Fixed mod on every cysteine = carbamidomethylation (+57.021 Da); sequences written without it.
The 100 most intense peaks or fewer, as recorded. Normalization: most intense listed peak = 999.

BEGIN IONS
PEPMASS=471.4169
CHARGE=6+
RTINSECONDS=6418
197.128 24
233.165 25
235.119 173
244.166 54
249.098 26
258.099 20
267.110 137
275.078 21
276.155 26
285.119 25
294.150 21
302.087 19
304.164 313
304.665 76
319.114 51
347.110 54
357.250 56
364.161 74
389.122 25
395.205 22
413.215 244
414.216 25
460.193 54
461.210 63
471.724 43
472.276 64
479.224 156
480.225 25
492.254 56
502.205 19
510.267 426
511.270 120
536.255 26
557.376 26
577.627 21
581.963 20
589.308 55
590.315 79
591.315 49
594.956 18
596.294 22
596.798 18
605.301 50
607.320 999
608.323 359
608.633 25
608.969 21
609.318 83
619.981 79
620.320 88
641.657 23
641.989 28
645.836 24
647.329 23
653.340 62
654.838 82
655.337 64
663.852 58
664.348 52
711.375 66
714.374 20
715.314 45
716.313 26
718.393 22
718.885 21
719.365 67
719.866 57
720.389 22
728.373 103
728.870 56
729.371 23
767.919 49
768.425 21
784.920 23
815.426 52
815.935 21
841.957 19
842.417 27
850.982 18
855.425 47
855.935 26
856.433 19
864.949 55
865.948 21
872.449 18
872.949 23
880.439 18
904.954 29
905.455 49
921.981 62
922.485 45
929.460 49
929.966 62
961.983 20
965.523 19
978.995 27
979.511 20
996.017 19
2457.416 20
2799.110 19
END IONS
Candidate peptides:
- NNGHLIEGDRPNRGEVVVFIPPHEK (confidence 90%)
PTMs: none
Mass error: +0.0 ppm
Bond coverage: 7 of 24
What each peak is: 276.16: y2 | 413.22: y3 | 510.27: y4 | 607.32: y5 | 304.16: y5++ | 536.26: b5 | 929.46: b17++ | 619.98: b17+++ | 979.00: b18++ | 395.21: y3-H2O | 492.25: y4-H2O | 589.31: y5-H2O | 235.12: internal PH | 249.10: internal HE-H2O | 267.11: internal HE | 364.16: internal PHE | 653.34: internal PNRGEV | 304.67: y5++ isotope | 414.22: y3 isotope | 511.27: y4 isotope | 608.32: y5 isotope | 620.32: b17+++ isotope | 929.97: b17++ isotope

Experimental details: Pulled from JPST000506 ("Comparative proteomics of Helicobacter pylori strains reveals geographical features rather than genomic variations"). Recorded for this sample: organism: Helicobacter pylori. Proteins were proteolysed with trypsin.